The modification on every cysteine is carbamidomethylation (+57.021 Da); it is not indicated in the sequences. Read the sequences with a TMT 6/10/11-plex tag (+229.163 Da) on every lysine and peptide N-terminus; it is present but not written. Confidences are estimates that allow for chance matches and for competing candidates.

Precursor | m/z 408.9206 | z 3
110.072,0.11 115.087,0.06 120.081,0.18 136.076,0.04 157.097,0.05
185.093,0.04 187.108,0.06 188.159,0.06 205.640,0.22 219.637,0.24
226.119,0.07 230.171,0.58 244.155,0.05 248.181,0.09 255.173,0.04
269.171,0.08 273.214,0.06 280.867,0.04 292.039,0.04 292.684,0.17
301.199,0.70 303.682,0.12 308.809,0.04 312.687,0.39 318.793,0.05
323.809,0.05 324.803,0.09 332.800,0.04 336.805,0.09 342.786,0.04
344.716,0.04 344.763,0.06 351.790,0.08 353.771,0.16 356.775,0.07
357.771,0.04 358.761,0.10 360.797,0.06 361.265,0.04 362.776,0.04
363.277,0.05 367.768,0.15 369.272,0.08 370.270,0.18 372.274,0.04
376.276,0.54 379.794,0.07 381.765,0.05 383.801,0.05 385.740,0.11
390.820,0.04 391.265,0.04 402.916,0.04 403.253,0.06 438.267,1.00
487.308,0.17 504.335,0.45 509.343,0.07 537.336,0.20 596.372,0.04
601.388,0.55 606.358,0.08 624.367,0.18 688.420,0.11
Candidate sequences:
#1 AHVSPQK: 98%
Mods: only the fixed ones
Molecular formula: C49[13C]8H95N13[15N]2O14
Calculated mass: 1223.7392 Da
Precursor error: +0.6 ppm
Share of listed intensity explained: 70%
Cleavages seen: 5 of 6
Measured neutral mass: 1223.740 Da
Fragment assignments: {"imm H": 110.072, "int(SP-CO)": 157.097, "int(SP)": 185.093, "int(VS)": 187.108, "b2++": 219.637, "int(PQ)": 226.119, "whole tag": 230.171, "y2-NH3++": 244.155, "b3++": 269.171, "a1": 273.214, "y3-NH3++": 292.684, "y3++": 301.199, "b4-H2O++": 303.682, "b4++": 312.687, "y4++": 344.716, "y1": 376.276, "precursor-H2O+++": 402.916, "b2": 438.267, "y2-NH3": 487.308, "y2": 504.335, "a3": 509.343, "b3": 537.336, "a4": 596.372, "y3": 601.388, "b4-H2O": 606.358, "b4": 624.367, "y4": 688.420}

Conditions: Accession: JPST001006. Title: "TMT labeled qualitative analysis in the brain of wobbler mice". Organism(s): Mus musculus. Proteins were digested with trypsin. Acquisition instrument: Q Exactive.